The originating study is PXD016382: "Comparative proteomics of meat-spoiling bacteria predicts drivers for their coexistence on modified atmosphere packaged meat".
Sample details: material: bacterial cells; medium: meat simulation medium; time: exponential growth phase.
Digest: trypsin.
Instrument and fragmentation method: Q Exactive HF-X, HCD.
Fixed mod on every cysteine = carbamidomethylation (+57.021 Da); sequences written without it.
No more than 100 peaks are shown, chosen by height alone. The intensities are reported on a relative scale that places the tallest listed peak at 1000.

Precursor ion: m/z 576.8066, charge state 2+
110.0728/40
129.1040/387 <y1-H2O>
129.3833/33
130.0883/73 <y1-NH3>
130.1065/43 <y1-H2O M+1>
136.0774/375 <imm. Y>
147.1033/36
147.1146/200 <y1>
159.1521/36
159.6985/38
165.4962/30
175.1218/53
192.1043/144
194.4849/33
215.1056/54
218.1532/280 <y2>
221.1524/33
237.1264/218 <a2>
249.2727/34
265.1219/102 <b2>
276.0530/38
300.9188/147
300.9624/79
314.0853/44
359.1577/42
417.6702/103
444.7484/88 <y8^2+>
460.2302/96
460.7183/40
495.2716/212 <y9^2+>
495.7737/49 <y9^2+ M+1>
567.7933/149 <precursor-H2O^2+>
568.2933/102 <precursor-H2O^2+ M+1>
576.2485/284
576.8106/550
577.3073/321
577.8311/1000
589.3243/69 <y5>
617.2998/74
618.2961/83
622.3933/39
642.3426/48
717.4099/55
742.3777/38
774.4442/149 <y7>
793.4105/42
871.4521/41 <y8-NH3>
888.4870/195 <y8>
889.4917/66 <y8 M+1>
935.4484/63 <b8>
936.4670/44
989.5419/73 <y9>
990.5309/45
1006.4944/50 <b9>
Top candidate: YTNGKLEEAK, 99%
Mods: none | Molecular formula: C50H81N13O18 | Error: +14.2 ppm | Explained intensity: 44% | Backbone bonds with an ion: 6 of 9 | Residues whose order the peaks leave open: G4-K5, L6-E8